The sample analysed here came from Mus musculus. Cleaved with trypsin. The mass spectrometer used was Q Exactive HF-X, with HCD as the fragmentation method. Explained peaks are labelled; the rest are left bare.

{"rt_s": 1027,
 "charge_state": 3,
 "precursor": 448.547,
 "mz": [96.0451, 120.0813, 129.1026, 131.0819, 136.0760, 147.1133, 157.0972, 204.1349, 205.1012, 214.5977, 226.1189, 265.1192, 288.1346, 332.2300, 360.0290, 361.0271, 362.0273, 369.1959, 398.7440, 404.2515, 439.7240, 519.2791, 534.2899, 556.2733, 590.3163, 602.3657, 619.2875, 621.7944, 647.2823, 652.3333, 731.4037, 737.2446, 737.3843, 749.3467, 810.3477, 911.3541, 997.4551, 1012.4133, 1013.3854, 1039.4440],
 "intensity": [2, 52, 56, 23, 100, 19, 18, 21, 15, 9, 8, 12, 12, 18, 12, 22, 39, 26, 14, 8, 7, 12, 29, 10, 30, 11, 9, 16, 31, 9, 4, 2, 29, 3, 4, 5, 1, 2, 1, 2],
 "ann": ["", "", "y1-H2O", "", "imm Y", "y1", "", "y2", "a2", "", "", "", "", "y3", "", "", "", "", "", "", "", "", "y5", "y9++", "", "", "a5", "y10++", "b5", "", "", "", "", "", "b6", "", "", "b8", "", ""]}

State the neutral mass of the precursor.
Computed: 1342.619 Da. Method: (m/z − 1.00728) × 3.

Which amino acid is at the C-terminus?
Lysine, written K.

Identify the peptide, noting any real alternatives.
- TMREEYSDKGK	secure, 99%

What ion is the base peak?
m/z 136.0760 corresponds to imm Y, i.e. the immonium ion of tyrosine.

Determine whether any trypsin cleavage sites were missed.
Yes; the enzyme missed 2, after R3 and K9.